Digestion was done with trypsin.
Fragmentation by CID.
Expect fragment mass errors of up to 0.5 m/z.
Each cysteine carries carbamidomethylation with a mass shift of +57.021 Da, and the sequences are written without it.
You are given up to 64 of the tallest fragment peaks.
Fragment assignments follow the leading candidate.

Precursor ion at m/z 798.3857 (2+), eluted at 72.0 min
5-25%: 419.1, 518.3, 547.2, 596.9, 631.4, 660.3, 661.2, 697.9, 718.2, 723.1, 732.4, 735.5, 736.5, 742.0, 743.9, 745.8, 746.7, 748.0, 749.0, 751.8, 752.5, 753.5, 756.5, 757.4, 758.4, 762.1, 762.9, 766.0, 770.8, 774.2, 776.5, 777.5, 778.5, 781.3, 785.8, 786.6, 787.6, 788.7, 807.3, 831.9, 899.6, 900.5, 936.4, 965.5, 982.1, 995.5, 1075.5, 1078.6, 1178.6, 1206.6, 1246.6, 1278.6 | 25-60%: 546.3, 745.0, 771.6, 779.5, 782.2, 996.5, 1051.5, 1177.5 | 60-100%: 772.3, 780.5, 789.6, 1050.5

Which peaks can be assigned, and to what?
419.1 (y4), 518.3 (y5 +V), 631.4 (y6 +L), 732.4 (y7 +T), 936.4 (y9 +FG), 1050.5 (y10 +N), 1246.6 (y12 +PV), 546.3 (b5), 660.3 (b6 +N), 807.3 (b7 +F), 965.5 (b9 +GT), 1078.6 (b10 +L), 1177.5 (b11 +V), 1278.6 (b12 +T), 789.6 (p-H2O++), 547.2 (b5 isotope), 1051.5 (y10 isotope), 1178.6 (b11 isotope)

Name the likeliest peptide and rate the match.
YGEPVNFGTLVTGQN
Confidence: secure, 99%
Other contenders: none close